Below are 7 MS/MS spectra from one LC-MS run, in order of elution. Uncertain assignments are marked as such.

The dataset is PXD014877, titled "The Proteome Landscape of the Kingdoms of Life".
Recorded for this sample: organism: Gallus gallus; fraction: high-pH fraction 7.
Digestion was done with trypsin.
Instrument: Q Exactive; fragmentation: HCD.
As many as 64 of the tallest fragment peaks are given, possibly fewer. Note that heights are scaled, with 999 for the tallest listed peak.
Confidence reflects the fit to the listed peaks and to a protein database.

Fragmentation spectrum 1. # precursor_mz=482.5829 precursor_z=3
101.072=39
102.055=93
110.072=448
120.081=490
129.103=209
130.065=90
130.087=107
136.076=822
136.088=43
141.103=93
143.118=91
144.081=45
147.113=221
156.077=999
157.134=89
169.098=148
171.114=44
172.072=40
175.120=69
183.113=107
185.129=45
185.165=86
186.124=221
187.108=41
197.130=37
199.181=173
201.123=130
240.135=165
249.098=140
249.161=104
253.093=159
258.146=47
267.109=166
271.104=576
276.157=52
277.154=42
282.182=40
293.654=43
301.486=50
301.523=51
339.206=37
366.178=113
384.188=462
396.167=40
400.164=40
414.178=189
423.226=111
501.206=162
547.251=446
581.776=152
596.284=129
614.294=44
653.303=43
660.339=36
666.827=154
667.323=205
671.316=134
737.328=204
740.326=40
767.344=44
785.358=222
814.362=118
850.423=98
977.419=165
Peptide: IGLK[+57.0215]YFEDFEK, probability 75% or none of these, probability 25%
Assigned peaks:
101.072=39 "?"
102.055=93 "imm. E"
110.072=448 "?"
120.081=490 "imm. F"
129.103=209 "y1-H2O"
130.065=90 "?"
130.087=107 "y1-NH3"
136.076=822 "imm. Y"
136.088=43 "?"
141.103=93 "?"
143.118=91 "a2"
144.081=45 "?"
147.113=221 "y1"
156.077=999 "?"
157.134=89 "?"
169.098=148 "?"
171.114=44 "b2"
172.072=40 "?"
175.120=69 "?"
183.113=107 "?"
185.129=45 "?"
185.165=86 "?"
186.124=221 "?"
187.108=41 "?"
197.130=37 "?"
199.181=173 "?"
201.123=130 "?"
240.135=165 "?"
249.098=140 "?"
249.161=104 "?"
253.093=159 "?"
258.146=47 "y2-H2O"
267.109=166 "?"
271.104=576 "?"
276.157=52 "y2"
277.154=42 "?"
282.182=40 "?"
293.654=43 "?"
301.486=50 "?"
301.523=51 "?"
339.206=37 "?"
366.178=113 "?"
384.188=462 "?"
396.167=40 "?"
400.164=40 "?"
414.178=189 "?"
423.226=111 "y3"
501.206=162 "?"
547.251=446 "?"
581.776=152 "y8²⁺"
596.284=129 "?"
614.294=44 "?"
653.303=43 "?"
660.339=36 "?"
666.827=154 "y10²⁺"
667.323=205 "y10²⁺ isotope"
671.316=134 "?"
737.328=204 "?"
740.326=40 "?"
767.344=44 "?"
785.358=222 "?"
814.362=118 "y6"
850.423=98 "?"
977.419=165 "y7"

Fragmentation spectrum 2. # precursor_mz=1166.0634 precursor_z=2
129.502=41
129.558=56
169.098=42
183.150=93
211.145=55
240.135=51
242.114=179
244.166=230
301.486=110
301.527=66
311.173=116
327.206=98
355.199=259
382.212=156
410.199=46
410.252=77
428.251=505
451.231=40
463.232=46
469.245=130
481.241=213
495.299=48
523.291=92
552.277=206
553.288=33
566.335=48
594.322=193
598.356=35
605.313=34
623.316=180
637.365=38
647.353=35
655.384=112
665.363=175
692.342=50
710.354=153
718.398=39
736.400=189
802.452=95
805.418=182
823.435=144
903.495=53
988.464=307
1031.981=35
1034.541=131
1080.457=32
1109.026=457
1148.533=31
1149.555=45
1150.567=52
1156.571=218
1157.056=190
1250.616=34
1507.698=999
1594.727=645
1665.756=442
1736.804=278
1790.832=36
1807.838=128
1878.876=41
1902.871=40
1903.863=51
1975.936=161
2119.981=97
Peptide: IPGSPAAAASPC[+57.0215]TDMTFGGLPSPK picked at isotope +1, probability 99%
Intensity explained: 86%
Backbone bonds with an ion: 19 of 23
Assigned peaks:
129.502=41 "?"
129.558=56 "?"
169.098=42 "PA internal"
183.150=93 "a2"
211.145=55 "b2"
240.135=51 "PAA internal"
242.114=179 "PGS internal"
244.166=230 "y2"
301.486=110 "?"
301.527=66 "?"
311.173=116 "PAAA internal"
327.206=98 "a4"
355.199=259 "b4"
382.212=156 "PAAAA internal"
410.199=46 "?"
410.252=77 "?"
428.251=505 "y4"
451.231=40 "?"
463.232=46 "?"
469.245=130 "PAAAAS internal"
481.241=213 "PGSPAA internal"
495.299=48 "?"
523.291=92 "b6"
552.277=206 "?"
553.288=33 "?"
566.335=48 "a7"
594.322=193 "b7"
598.356=35 "y6"
605.313=34 "?"
623.316=180 "?"
637.365=38 "y7-H2O"
647.353=35 "b8-H2O"
655.384=112 "y7"
665.363=175 "b8"
692.342=50 "?"
710.354=153 "?"
718.398=39 "b9-H2O"
736.400=189 "b9"
802.452=95 "y8"
805.418=182 "b10-H2O"
823.435=144 "b10"
903.495=53 "y9"
988.464=307 "y20²⁺"
1031.981=35 "y21²⁺"
1034.541=131 "y10"
1080.457=32 "?"
1109.026=457 "y23²⁺"
1148.533=31 "?"
1149.555=45 "y11"
1150.567=52 "y11 isotope"
1156.571=218 "precursor-H2O²⁺"
1157.056=190 "precursor-NH3²⁺"
1250.616=34 "y12"
1507.698=999 "y14"
1594.727=645 "y15"
1665.756=442 "y16"
1736.804=278 "y17"
1790.832=36 "y18-NH3"
1807.838=128 "y18"
1878.876=41 "y19"
1902.871=40 "b20"
1903.863=51 "b20 isotope"
1975.936=161 "y20"
2119.981=97 "y22"

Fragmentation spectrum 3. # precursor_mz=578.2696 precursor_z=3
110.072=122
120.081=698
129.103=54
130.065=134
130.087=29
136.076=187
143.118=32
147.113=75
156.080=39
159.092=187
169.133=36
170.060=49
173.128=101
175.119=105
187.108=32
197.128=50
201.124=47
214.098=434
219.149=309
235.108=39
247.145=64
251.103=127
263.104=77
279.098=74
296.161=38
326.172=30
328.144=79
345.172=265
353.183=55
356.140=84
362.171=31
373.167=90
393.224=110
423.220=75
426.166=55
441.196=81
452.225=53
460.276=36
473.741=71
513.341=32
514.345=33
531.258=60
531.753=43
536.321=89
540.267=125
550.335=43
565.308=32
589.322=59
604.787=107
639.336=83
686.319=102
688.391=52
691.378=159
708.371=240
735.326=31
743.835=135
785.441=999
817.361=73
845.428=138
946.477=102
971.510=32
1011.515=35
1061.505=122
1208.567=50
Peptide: VFDYFDTHGDFTLR, probability 99%
Intensity explained: 46%
Backbone bonds with an ion: 11 of 13
Assigned peaks:
110.072=122 "imm. H"
120.081=698 "imm. F"
129.103=54 "?"
130.065=134 "?"
130.087=29 "?"
136.076=187 "imm. Y"
143.118=32 "?"
147.113=75 "?"
156.080=39 "?"
159.092=187 "?"
169.133=36 "?"
170.060=49 "?"
173.128=101 "?"
175.119=105 "y1"
187.108=32 "?"
197.128=50 "?"
201.124=47 "?"
214.098=434 "?"
219.149=309 "a2"
235.108=39 "FD-CO internal"
247.145=64 "b2"
251.103=127 "DY-CO internal"
263.104=77 "FD internal"
279.098=74 "DY internal"
296.161=38 "?"
326.172=30 "y5²⁺"
328.144=79 "?"
345.172=265 "?"
353.183=55 "?"
356.140=84 "?"
362.171=31 "b3"
373.167=90 "?"
393.224=110 "?"
423.220=75 "y7²⁺"
426.166=55 "FDY internal"
441.196=81 "?"
452.225=53 "?"
460.276=36 "?"
473.741=71 "y8²⁺"
513.341=32 "?"
514.345=33 "?"
531.258=60 "y9²⁺"
531.753=43 "?"
536.321=89 "y4"
540.267=125 "?"
550.335=43 "?"
565.308=32 "?"
589.322=59 "?"
604.787=107 "y10²⁺"
639.336=83 "?"
686.319=102 "y11²⁺"
688.391=52 "?"
691.378=159 "?"
708.371=240 "y6"
735.326=31 "y12-NH3²⁺"
743.835=135 "y12²⁺"
785.441=999 "?"
817.361=73 "y13²⁺"
845.428=138 "y7"
946.477=102 "y8"
971.510=32 "?"
1011.515=35 "?"
1061.505=122 "y9"
1208.567=50 "y10"

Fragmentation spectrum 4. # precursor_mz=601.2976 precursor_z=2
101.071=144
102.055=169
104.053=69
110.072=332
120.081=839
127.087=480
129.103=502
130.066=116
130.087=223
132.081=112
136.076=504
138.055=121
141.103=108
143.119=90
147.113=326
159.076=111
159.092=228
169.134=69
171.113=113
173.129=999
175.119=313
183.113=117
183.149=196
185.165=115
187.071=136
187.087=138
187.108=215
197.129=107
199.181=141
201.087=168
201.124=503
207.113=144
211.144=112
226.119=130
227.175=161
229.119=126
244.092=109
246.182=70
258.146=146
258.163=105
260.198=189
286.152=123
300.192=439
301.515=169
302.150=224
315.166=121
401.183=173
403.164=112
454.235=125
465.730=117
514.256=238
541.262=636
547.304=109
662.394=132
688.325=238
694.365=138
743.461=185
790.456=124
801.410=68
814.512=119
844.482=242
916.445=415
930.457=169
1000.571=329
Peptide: VWDLFPEAD[-18.0106]K, probability 90%
Intensity explained: 33%
Backbone bonds with an ion: 6 of 9
Assigned peaks:
101.071=144 "?"
102.055=169 "imm. E"
104.053=69 "?"
110.072=332 "?"
120.081=839 "imm. F"
127.087=480 "?"
129.103=502 "y1-H2O"
130.066=116 "?"
130.087=223 "y1-NH3"
132.081=112 "?"
136.076=504 "?"
138.055=121 "?"
141.103=108 "?"
143.119=90 "?"
147.113=326 "y1"
159.076=111 "?"
159.092=228 "imm. W"
169.134=69 "?"
171.113=113 "?"
173.129=999 "?"
175.119=313 "?"
183.113=117 "?"
183.149=196 "?"
185.165=115 "?"
187.071=136 "?"
187.087=138 "?"
187.108=215 "?"
197.129=107 "?"
199.181=141 "?"
201.087=168 "?"
201.124=503 "?"
207.113=144 "?"
211.144=112 "?"
226.119=130 "y2-H2O"
227.175=161 "?"
229.119=126 "?"
244.092=109 "?"
246.182=70 "?"
258.146=146 "?"
258.163=105 "a2"
260.198=189 "?"
286.152=123 "b2"
300.192=439 "?"
301.515=169 "?"
302.150=224 "?"
315.166=121 "y3"
401.183=173 "b3"
403.164=112 "?"
454.235=125 "?"
465.730=117 "?"
514.256=238 "b4"
541.262=636 "y5"
547.304=109 "?"
662.394=132 "?"
688.325=238 "y6"
694.365=138 "?"
743.461=185 "?"
790.456=124 "?"
801.410=68 "y7"
814.512=119 "?"
844.482=242 "?"
916.445=415 "y8"
930.457=169 "?"
1000.571=329 "?"

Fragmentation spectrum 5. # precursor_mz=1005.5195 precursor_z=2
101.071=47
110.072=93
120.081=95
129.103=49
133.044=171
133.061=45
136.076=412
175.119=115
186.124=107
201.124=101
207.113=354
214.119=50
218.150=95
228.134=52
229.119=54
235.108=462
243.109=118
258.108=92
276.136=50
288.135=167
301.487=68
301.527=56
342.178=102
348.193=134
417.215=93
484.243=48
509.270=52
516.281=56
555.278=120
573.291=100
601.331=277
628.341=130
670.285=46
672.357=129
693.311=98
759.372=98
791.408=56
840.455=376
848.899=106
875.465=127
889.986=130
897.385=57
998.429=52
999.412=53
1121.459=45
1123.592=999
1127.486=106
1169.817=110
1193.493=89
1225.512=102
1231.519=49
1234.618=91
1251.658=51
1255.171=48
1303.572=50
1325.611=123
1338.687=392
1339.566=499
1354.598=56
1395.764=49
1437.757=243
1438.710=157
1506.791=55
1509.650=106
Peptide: ASLDSVVSQPWPAAPDITR, probability 90%
Intensity explained: 34%
Backbone bonds with an ion: 8 of 18
Assigned peaks:
101.071=47 "imm. Q"
110.072=93 "?"
120.081=95 "?"
129.103=49 "?"
133.044=171 "?"
133.061=45 "?"
136.076=412 "?"
175.119=115 "y1"
186.124=107 "?"
201.124=101 "?"
207.113=354 "?"
214.119=50 "?"
218.150=95 "?"
228.134=52 "?"
229.119=54 "?"
235.108=462 "?"
243.109=118 "?"
258.108=92 "?"
276.136=50 "?"
288.135=167 "?"
301.487=68 "?"
301.527=56 "?"
342.178=102 "?"
348.193=134 "?"
417.215=93 "?"
484.243=48 "?"
509.270=52 "?"
516.281=56 "?"
555.278=120 "b6-H2O"
573.291=100 "b6"
601.331=277 "y5"
628.341=130 "?"
670.285=46 "?"
672.357=129 "b7"
693.311=98 "?"
759.372=98 "?"
791.408=56 "?"
840.455=376 "y8"
848.899=106 "?"
875.465=127 "?"
889.986=130 "?"
897.385=57 "?"
998.429=52 "?"
999.412=53 "?"
1121.459=45 "?"
1123.592=999 "y10"
1127.486=106 "?"
1169.817=110 "?"
1193.493=89 "?"
1225.512=102 "?"
1231.519=49 "?"
1234.618=91 "y11-NH3"
1251.658=51 "y11"
1255.171=48 "?"
1303.572=50 "?"
1325.611=123 "?"
1338.687=392 "b13"
1339.566=499 "?"
1354.598=56 "?"
1395.764=49 "?"
1437.757=243 "y13"
1438.710=157 "?"
1506.791=55 "?"
1509.650=106 "?"

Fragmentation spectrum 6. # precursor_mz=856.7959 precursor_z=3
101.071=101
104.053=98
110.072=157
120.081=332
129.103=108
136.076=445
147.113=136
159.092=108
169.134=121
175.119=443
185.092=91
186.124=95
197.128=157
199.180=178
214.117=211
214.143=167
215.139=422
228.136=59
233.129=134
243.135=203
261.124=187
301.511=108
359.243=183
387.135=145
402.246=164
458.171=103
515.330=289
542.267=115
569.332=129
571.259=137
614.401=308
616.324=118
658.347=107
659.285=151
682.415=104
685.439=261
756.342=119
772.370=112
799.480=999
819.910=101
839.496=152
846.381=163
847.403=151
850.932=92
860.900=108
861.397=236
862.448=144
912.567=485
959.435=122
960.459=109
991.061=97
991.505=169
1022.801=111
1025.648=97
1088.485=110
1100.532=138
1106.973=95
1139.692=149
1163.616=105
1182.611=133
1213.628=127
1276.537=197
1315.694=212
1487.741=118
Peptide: ELTDENQTLK[+57.0215]EANLLNAVIVQR, probability 60% or ELTDENQTLKE[+57.0215]ANLLNAVIVQR, probability 10% or none of these, probability 30%
Positional isomers that this scan does not fully resolve.
Assigned peaks under the best match:
101.071=101 "imm. Q"
104.053=98 "?"
110.072=157 "?"
120.081=332 "?"
129.103=108 "?"
136.076=445 "?"
147.113=136 "?"
159.092=108 "?"
169.134=121 "?"
175.119=443 "y1"
185.092=91 "?"
186.124=95 "?"
197.128=157 "?"
199.180=178 "?"
214.117=211 "?"
214.143=167 "?"
215.139=422 "a2"
228.136=59 "?"
233.129=134 "?"
243.135=203 "b2"
261.124=187 "?"
301.511=108 "?"
359.243=183 "?"
387.135=145 "?"
402.246=164 "y3"
458.171=103 "?"
515.330=289 "y4"
542.267=115 "?"
569.332=129 "?"
571.259=137 "?"
614.401=308 "y5"
616.324=118 "?"
658.347=107 "?"
659.285=151 "?"
682.415=104 "?"
685.439=261 "y6"
756.342=119 "?"
772.370=112 "b13²⁺"
799.480=999 "y7"
819.910=101 "b14-H2O²⁺"
839.496=152 "?"
846.381=163 "?"
847.403=151 "?"
850.932=92 "?"
860.900=108 "?"
861.397=236 "?"
862.448=144 "?"
912.567=485 "y8"
959.435=122 "?"
960.459=109 "?"
991.061=97 "y17²⁺"
991.505=169 "?"
1022.801=111 "?"
1025.648=97 "y9"
1088.485=110 "?"
1100.532=138 "?"
1106.973=95 "?"
1139.692=149 "y10"
1163.616=105 "y20²⁺"
1182.611=133 "?"
1213.628=127 "?"
1276.537=197 "?"
1315.694=212 "?"
1487.741=118 "?"

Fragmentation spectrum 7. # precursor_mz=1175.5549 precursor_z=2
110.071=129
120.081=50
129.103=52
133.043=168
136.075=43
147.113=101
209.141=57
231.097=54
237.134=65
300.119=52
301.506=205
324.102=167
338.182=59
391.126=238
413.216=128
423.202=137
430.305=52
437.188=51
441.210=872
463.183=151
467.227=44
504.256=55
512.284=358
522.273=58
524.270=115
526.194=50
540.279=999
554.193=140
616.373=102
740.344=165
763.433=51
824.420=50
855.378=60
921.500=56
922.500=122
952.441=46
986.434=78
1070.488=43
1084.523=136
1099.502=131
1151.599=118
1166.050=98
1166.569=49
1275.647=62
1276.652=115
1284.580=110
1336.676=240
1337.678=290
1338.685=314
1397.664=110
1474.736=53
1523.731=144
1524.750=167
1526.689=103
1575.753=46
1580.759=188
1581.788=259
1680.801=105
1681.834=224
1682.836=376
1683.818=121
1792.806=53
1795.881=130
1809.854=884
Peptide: TTTHVPWELGQIMDSETFEK picked at isotope +1, probability 99%
Intensity explained: 50%
Backbone bonds with an ion: 10 of 19
Assigned peaks:
110.071=129 "imm. H"
120.081=50 "imm. F"
129.103=52 "y1-H2O"
133.043=168 "?"
136.075=43 "?"
147.113=101 "y1"
209.141=57 "HV-CO internal"
231.097=54 "ET internal"
237.134=65 "HV internal"
300.119=52 "?"
301.506=205 "?"
324.102=167 "?"
338.182=59 "THV internal"
391.126=238 "?"
413.216=128 "a4"
423.202=137 "b4-H2O"
430.305=52 "?"
437.188=51 "?"
441.210=872 "b4"
463.183=151 "?"
467.227=44 "?"
504.256=55 "?"
512.284=358 "a5"
522.273=58 "b5-H2O"
524.270=115 "y4"
526.194=50 "?"
540.279=999 "b5"
554.193=140 "?"
616.373=102 "?"
740.344=165 "y6"
763.433=51 "?"
824.420=50 "?"
855.378=60 "y7"
921.500=56 "?"
922.500=122 "?"
952.441=46 "b8"
986.434=78 "?"
1070.488=43 "?"
1084.523=136 "?"
1099.502=131 "y9"
1151.599=118 "?"
1166.050=98 "precursor-H2O²⁺"
1166.569=49 "?"
1275.647=62 "?"
1276.652=115 "?"
1284.580=110 "y11"
1336.676=240 "?"
1337.678=290 "?"
1338.685=314 "?"
1397.664=110 "y12"
1474.736=53 "?"
1523.731=144 "?"
1524.750=167 "?"
1526.689=103 "y13"
1575.753=46 "?"
1580.759=188 "?"
1581.788=259 "?"
1680.801=105 "?"
1681.834=224 "?"
1682.836=376 "?"
1683.818=121 "?"
1792.806=53 "y15-NH3"
1795.881=130 "?"
1809.854=884 "y15"